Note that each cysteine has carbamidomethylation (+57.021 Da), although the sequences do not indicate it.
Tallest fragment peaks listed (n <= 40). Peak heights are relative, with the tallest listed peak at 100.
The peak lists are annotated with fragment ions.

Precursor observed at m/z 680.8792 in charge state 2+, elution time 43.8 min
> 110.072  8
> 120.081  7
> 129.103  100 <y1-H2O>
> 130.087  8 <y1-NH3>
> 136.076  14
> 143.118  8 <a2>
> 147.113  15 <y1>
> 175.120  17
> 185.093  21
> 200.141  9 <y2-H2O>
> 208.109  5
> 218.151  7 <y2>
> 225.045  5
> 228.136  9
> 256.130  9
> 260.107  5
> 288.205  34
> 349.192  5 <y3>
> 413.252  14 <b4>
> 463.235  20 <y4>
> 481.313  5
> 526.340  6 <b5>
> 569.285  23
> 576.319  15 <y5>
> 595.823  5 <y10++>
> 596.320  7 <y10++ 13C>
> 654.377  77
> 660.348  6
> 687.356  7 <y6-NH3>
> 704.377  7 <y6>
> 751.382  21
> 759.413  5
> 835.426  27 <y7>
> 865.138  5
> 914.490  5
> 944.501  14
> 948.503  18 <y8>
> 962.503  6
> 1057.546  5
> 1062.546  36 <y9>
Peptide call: GLKNLMQLNMAK (firm, 99%)
Error: +5.3 ppm; Matched intensity: 50%; Organism: Homo sapiens; Observed mass: 1359.744 Da

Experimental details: Organism(s): Homo sapiens. The proteins were cleaved with trypsin. Frag. method: HCD.